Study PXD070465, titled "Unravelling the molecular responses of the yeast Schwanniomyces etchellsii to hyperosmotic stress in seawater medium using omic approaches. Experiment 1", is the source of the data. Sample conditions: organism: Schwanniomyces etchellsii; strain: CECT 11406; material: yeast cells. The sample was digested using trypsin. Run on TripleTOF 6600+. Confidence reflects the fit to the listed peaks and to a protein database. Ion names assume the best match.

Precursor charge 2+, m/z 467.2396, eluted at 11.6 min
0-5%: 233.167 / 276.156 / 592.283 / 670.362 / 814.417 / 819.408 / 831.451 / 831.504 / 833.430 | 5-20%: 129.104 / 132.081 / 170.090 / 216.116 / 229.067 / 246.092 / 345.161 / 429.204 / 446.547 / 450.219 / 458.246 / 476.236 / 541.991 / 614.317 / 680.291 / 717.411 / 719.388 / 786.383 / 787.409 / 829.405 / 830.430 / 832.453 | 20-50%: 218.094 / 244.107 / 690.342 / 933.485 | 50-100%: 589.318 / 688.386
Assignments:
129.104  y1-H2O+
218.094  a2+
229.067  b2-NH3+
246.092  b2+
276.156  y2+
345.161  b3+
458.246  b4+
476.236  y4+
589.318  y5+
688.386  y6+
Likeliest peptide: NMVLEAEK (prob. 99%)
Mods: none; Matched intensity: 49%; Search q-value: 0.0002; Neutral mass: 932.465 Da; Stretches of unproven order: N1-M2, E5-A6, E7-K8